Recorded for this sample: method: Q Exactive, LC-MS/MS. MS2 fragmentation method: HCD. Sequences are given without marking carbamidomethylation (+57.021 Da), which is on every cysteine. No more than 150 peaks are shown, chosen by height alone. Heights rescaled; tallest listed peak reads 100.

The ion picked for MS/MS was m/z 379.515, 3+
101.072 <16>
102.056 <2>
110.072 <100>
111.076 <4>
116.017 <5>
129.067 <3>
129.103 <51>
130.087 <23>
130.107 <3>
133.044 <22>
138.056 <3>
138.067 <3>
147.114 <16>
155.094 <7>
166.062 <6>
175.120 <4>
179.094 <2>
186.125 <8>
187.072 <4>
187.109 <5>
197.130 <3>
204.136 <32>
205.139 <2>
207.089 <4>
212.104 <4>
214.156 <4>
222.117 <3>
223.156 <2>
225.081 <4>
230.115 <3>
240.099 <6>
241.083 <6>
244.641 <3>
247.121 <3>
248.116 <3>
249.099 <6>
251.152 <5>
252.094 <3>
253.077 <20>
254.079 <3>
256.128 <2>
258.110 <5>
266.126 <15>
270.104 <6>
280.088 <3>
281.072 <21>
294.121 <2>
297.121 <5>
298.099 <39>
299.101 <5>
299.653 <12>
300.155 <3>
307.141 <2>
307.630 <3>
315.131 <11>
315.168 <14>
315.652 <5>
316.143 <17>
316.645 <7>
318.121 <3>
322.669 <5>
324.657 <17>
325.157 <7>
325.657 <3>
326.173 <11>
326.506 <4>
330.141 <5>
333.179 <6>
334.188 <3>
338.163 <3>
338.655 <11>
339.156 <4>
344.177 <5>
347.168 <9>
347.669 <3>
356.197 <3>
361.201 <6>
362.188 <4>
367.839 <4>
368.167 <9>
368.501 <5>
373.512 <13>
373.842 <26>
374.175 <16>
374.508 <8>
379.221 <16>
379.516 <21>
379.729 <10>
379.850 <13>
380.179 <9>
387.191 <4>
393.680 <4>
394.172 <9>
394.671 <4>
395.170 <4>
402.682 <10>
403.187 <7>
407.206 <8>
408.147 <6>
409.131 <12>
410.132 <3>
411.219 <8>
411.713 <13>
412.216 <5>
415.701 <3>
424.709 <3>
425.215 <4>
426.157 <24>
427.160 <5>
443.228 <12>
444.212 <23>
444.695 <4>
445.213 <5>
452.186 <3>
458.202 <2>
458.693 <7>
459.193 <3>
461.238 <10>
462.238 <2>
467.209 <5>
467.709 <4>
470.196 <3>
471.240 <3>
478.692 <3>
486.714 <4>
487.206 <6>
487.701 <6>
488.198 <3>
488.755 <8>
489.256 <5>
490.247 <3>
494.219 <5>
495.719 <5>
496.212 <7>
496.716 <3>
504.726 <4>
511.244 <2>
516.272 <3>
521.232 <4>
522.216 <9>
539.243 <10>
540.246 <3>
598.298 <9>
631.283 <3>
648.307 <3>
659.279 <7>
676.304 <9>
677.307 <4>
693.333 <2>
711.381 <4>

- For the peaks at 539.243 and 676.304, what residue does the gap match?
  For a gap of 137.061, the match is histidine (H), with residue mass 137.059.

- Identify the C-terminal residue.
  Lysine (K)

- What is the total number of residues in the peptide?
  Residue count: 9.

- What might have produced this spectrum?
  CHQLHQEGK
Confidence: high
Other candidates: none

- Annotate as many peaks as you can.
    110.072 H immonium
  129.103 y1-H2O
  298.099 b2
  204.136 y2
  373.842 p-NH3+++
  426.157 b3
  130.087 y1-NH3
  444.212 y4-NH3
  133.044 a1
  379.516 p+++
  147.114 y1
  374.175 p-NH3+++ isotope
  101.072 Q immonium
  266.126 HQ internal
  315.168 y3-H2O
  379.850 p+++ isotope
  373.512 p-H2O+++
  411.713 y7-NH3++
  409.131 b3-NH3
  443.228 y4-H2O
  299.653 y5++
  315.131 QEG internal
  326.173 y8+++
  338.655 b5++
  539.243 b4
  402.682 b6++
  461.238 y4
  394.172 b6-NH3++
  676.304 b5
  598.298 y5
  522.216 b4-NH3
  488.755 y8++
  186.125 y2-H2O
  411.219 y7-H2O++
  374.508 p-NH3+++ 2nd isotope
  458.693 b7-NH3++
  403.187 b6++ isotope
  659.279 b5-NH3
  240.099 QE-H2O internal
  487.206 b8-NH3++
  333.179 y3
  408.147 b3-H2O
  270.104 a2
  187.109 y2-NH3
  495.719 b8++
  445.213 y4-NH3 isotope
  251.152 LH internal
  412.216 y7-NH3++ isotope
  297.121 QEG-H2O internal
  299.101 b2 isotope
  330.141 b5-NH3++
  467.209 b7++
  489.256 y8++ isotope
  258.110 QE internal
  427.160 b3 isotope
  111.076 H immonium isotope
  395.170 HQE internal
  339.156 b5++ isotope
  467.709 b7++ isotope
  326.506 y8+++ isotope
  187.072 EG internal
  394.671 b6-NH3++ isotope
  521.232 b4-H2O
  393.680 b6-H2O++
  486.714 b8-H2O++
  711.381 y6
  677.307 b5 isotope
  540.246 b4 isotope
  222.117 y4-H2O++
  130.107 y1-H2O isotope
  648.307 a5
  300.155 y5++ isotope
  356.197 y6++
  230.115 QE-CO internal
  280.088 b2-H2O
  410.132 b3-NH3 isotope
  459.193 b7-NH3++ isotope
  516.272 HQLH internal
  102.056 E immonium
  462.238 y4 isotope
  205.139 y2 isotope
  511.244 a4
  223.156 LH-CO internal
  458.202 b7-H2O++